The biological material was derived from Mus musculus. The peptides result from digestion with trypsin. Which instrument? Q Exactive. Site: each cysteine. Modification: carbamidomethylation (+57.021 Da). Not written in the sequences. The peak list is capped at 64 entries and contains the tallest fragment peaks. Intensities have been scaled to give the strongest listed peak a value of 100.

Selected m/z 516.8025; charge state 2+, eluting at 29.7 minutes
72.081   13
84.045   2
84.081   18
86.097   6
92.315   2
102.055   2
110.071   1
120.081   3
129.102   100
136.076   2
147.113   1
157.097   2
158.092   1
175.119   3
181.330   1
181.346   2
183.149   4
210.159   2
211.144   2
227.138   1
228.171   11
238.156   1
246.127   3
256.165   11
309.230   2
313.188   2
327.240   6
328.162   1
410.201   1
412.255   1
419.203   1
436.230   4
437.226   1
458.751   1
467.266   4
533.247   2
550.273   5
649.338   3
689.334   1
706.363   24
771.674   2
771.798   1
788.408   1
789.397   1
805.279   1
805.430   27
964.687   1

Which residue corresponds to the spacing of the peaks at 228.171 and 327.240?
The two peaks differ by 99.069; this matches valine (V), residue mass 99.068.

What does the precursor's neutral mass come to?
Applying (m/z − 1.00728) × 2 yields 1031.590 Da.

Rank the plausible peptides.
VKVGVNGFGR
Reliability: almost certain
Other possibilities: none close

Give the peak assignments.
[(175.12, "y1+"), (436.23, "y4+"), (550.27, "y5+"), (649.34, "y6+"), (706.36, "y7+"), (805.43, "y8+"), (467.27, "y9++"), (228.17, "b2+"), (327.24, "b3+"), (158.09, "y1-NH3+"), (419.20, "y4-NH3+"), (533.25, "y5-NH3+"), (689.33, "y7-NH3+"), (788.41, "y8-NH3+"), (458.75, "y9-NH3++"), (210.16, "b2-H2O+"), (211.14, "b2-NH3+"), (309.23, "b3-H2O+"), (129.10, "int(VG-CO)"), (157.10, "int(VG)"), (256.17, "int(VGV)"), (328.16, "int(GVNG)"), (72.08, "imm V"), (84.08, "imm K-NH3"), (120.08, "imm F")]